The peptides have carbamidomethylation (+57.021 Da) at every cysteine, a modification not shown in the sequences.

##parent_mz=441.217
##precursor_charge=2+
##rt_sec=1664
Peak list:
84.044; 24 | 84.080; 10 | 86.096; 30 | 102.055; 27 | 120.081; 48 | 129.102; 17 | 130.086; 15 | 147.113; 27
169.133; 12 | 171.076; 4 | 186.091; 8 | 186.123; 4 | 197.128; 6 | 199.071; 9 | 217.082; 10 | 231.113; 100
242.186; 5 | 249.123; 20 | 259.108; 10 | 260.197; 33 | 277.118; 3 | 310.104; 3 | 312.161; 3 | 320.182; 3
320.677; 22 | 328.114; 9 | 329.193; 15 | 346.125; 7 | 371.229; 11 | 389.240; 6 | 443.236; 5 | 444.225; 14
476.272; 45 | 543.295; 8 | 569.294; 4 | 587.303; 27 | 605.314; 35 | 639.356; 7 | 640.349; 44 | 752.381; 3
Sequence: EFESELK
P(correct): 0.99
Other possibilities: none in contention
Elemental formula: C39H60N8O15
Calculated monoisotopic mass: 880.4178 Da
Explained intensity: 62%
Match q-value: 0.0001
Protein's organism: Pisum sativum
Ion assignments:
84.04 → E-H2O immonium
84.08 → K-NH3 immonium
86.10 → L/I immonium
102.06 → a(1)+
120.08 → F immonium
129.10 → y(1)-H2O+
130.09 → y(1)-NH3+
147.11 → y(1)+
199.07 → int ES-H2O
217.08 → int ES
242.19 → y(2)-H2O+
249.12 → a(2)+
259.11 → b(2)-H2O+
260.20 → y(2)+
277.12 → b(2)+
328.11 → int ESE-H2O
346.13 → int ESE
371.23 → y(3)-H2O+
389.24 → y(3)+
476.27 → y(4)+
587.30 → y(5)-H2O+
605.31 → y(5)+
752.38 → y(6)+

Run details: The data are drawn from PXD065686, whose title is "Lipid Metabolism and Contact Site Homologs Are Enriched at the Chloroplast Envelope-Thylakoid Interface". Sample from Lathyrus oleraceus. Conditions of this sample: material: chloroplast membrane fraction; extract: sucrose gradient membrane fraction, in-gel tryptic digest. Enzymatic digestion was performed using trypsin. Spectra were acquired on Orbitrap Eclipse.